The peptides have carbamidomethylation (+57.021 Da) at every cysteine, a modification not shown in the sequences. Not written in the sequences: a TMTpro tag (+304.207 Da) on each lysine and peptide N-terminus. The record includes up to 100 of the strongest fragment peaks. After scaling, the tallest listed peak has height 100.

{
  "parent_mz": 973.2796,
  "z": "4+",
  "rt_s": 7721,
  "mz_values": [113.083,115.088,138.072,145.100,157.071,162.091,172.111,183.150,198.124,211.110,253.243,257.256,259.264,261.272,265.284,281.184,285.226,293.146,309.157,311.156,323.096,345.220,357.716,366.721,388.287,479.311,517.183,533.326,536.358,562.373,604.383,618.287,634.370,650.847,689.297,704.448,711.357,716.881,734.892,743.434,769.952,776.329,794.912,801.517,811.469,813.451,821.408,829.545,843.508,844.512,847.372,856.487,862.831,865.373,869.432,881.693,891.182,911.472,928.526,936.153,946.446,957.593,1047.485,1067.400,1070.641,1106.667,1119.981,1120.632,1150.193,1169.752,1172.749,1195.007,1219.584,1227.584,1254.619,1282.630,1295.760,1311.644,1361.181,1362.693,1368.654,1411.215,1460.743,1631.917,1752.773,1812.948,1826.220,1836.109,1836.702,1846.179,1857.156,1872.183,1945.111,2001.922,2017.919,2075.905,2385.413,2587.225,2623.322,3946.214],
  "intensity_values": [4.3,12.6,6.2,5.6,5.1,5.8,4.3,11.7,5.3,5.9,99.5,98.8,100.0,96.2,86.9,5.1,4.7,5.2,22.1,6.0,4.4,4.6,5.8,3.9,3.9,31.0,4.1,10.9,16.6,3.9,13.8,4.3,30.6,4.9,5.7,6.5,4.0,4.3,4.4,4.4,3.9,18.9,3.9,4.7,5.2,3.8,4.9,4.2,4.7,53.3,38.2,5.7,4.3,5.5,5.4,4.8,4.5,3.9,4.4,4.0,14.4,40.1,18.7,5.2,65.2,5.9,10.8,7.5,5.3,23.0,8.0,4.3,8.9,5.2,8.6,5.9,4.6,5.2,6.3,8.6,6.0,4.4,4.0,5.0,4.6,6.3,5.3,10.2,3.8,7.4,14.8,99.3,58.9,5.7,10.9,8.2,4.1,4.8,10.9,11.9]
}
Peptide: VETPLLLVVNGKPQNSSSQATATVASRPQCE
Probability correct: 99%
Other candidates: none in contention
PTMs: only the fixed ones; Precursor mass error: +0.7 ppm; Cleavages seen: 17 of 30; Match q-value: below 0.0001; Observed mass: 3889.089 Da
Fragment assignments: 1872.183: b12; 844.512: b5; 957.593: b6; 847.372: y7; 634.370: b3; 1169.752: b8; 776.329: y6; 1047.485: y9; 946.446: y8; 533.326: b2; 1119.981: b27(3+); 1219.584: y11; 1254.619: y21(2+); 1361.181: y23(2+); 2001.922: y19-NH3; 689.297: y5; 1311.644: y22(2+); 1195.007: b29(3+); 2385.413: b17

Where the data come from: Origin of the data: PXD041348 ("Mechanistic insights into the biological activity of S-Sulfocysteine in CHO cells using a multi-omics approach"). The biological material was derived from Cricetulus griseus. Recorded for this sample: run type: fraction series; strain: CHO-K1 GS; material: cells; extract: tryptic peptides, high pH reversed-phase fraction; fraction: fraction 4. Enzyme: trypsin. The instrument used was timsTOF Pro.